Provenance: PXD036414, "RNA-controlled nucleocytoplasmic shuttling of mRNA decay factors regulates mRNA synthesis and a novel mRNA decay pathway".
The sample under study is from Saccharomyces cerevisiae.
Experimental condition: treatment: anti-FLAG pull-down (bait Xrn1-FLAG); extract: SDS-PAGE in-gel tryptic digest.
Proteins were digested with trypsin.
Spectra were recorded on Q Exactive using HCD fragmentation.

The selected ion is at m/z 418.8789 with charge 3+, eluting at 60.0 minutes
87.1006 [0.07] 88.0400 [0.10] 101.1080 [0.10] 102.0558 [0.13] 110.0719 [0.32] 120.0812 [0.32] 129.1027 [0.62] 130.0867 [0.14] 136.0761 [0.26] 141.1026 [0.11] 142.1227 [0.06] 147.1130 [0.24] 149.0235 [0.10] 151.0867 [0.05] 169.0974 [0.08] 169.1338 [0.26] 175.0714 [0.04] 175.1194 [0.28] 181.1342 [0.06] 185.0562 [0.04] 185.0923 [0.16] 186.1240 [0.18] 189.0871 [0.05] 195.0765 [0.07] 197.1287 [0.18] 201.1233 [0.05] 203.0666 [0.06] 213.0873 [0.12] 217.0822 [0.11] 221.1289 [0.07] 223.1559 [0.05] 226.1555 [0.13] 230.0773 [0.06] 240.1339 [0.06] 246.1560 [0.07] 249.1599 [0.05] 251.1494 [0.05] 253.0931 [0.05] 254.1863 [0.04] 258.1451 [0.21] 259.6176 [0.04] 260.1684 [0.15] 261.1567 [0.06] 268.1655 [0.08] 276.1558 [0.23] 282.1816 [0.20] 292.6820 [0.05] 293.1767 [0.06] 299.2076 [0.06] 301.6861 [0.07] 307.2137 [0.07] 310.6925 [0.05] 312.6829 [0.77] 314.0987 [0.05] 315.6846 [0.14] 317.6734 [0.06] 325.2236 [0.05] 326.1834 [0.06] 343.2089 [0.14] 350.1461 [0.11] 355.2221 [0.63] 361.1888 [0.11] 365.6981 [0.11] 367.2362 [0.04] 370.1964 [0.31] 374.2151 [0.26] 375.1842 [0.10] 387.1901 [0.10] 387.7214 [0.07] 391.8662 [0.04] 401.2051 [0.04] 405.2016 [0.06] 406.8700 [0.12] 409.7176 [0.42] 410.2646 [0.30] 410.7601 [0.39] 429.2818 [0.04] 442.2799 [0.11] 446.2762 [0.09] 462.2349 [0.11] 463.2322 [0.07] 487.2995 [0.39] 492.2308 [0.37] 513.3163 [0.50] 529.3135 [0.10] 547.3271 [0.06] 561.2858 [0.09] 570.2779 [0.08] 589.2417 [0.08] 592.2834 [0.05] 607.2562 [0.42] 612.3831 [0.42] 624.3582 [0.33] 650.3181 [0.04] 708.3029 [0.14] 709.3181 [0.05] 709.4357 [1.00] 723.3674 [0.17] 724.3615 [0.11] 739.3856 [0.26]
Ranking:
- LK(+57.02)FTTDSEEK: 50%
- (+57.02)-LKFTTDSEEK: 20%
The peaks do not settle the modification site.
Peak assignments for the leading candidate:
| m/z | ion |
|---|---|
| 129.10 | y1-H2O |
| 607.26 | y5 |
| 492.23 | y4 |
| 120.08 | immonium F |
| 147.11 | y1 |
| 276.16 | y2 |
| 258.15 | y2-H2O |
| 282.18 | b2-NH3 |
| 315.68 | b5-H2O²⁺ |
| 130.09 | y1-NH3 |
| 708.30 | y6 |
| 102.06 | immonium E |
| 141.10 | b2-H2O²⁺ |
| 529.31 | b4-H2O |
| 101.11 | immonium K |
| 387.19 | y3-H2O |
| 88.04 | immonium D |
| 446.28 | b3 |
| 589.24 | y5-H2O |
| 405.20 | y3 |
| 547.33 | b4 |
| 299.21 | b2 |